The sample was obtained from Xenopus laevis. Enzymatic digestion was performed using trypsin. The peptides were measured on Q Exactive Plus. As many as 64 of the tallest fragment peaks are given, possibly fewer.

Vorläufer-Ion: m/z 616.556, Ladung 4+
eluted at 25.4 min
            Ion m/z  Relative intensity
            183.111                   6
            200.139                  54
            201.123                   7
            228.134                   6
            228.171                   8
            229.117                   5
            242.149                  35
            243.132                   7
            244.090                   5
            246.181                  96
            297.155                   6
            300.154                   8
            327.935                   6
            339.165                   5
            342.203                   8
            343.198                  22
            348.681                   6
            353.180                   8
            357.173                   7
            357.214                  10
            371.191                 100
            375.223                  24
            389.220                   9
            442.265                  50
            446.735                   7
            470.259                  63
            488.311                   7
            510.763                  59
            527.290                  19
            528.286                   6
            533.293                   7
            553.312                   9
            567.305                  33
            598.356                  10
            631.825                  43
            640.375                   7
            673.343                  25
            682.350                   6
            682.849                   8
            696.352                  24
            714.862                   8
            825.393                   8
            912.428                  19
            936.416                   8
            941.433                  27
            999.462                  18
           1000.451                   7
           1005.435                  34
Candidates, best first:
#1 RIQEIHDQLETTSSEYEKEK, confident
PTMs: none; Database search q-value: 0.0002; Neutral mass: 2462.195 Da; Stretches of unproven order: R1-E4, E17-K20
Ion assignments:
- internal IQE, 371.19
- b8²⁺, 510.76
- b10²⁺, 631.83
- b9²⁺, 567.31
- b11-H2O²⁺, 673.34
- y5, 696.35
- y7, 912.43
- b4, 527.29
- y8, 999.46
- b6²⁺, 389.22
- y6, 825.39
- b11²⁺ isotope, 682.85
- internal IQE-H2O, 353.18
- b5, 640.38
- b7²⁺, 446.74
- y4, 533.29
- internal DQL, 357.17
- b11²⁺, 682.35
- y5²⁺, 348.68